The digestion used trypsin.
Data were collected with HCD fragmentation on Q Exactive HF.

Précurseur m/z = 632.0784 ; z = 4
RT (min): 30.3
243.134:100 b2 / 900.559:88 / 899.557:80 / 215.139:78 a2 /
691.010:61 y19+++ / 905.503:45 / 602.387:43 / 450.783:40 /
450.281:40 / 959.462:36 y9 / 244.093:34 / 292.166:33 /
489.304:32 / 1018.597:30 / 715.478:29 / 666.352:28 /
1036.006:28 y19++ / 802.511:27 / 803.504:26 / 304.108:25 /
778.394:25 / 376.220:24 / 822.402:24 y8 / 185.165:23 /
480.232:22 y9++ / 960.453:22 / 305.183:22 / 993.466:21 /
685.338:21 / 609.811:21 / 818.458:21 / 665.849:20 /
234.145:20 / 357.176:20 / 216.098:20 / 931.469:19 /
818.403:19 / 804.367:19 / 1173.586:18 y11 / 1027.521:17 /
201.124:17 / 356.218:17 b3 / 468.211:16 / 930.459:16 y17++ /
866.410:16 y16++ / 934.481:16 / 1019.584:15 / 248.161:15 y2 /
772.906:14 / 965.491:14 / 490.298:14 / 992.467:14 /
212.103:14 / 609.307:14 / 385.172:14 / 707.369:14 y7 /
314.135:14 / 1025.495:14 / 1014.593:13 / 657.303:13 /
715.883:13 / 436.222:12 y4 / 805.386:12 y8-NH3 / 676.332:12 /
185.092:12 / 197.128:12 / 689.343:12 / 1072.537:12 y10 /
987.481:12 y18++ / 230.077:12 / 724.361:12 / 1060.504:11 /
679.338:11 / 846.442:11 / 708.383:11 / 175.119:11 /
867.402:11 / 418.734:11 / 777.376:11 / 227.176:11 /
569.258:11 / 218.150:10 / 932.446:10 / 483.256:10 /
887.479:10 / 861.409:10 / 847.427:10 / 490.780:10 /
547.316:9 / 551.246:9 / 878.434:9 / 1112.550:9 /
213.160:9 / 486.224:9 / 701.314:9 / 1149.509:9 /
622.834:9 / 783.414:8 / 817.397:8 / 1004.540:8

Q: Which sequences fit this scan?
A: IEIVPNKDDNTLTIHDTGIGMTK (confidence 99%)
Probably co-isolated: YKPTDATTNPSLLLAASK, 3+, precursor 631.01. Ions: y2 234.15, b2 292.17, y3 305.18, y4 376.22, y5 489.30, y6 602.39, b6 676.33, b7 777.38, y9 899.56, b9 992.47